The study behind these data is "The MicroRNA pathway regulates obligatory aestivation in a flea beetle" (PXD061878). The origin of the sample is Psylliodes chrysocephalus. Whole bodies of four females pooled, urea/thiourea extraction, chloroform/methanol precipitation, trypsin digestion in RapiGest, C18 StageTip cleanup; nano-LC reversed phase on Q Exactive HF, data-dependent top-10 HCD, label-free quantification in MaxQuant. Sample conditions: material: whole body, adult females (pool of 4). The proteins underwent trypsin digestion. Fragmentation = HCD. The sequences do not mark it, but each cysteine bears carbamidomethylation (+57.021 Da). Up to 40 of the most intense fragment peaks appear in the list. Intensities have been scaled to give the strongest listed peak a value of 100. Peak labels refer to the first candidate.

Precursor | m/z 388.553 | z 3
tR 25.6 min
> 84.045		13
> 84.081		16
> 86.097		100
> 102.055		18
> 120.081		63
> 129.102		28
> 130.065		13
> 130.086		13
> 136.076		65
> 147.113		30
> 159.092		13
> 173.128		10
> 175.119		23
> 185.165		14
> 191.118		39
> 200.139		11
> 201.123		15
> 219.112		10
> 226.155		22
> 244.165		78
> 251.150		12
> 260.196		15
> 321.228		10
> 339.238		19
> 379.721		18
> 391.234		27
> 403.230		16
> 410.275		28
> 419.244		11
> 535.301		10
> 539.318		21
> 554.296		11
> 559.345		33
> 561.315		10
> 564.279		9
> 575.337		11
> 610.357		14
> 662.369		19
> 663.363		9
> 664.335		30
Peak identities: 147.113 (y1) | 244.165 (y2) | 391.234 (y3) | 554.296 (y4) | 226.155 (b2) | 339.238 (b3) | 410.275 (b4) | 539.318 (b5) | 610.357 (b6) | 129.102 (y1-H2O) | 130.086 (y1-NH3) | 321.228 (b3-H2O) | 84.045 (imm. E-H2O) | 84.081 (imm. K-NH3) | 86.097 (imm. L/I) | 102.055 (imm. E) | 120.081 (imm. F) | 136.076 (imm. Y)
Peptide candidates:
* KPIAEAYFPK: confident, 99%
Modifications: none; Explained intensity: 62%; Source protein: Tyrosinase copper-binding domain-containing protein (PSYICH_LOCUS2862, A0A9P0CNQ5); Observed mass: 1162.637 Da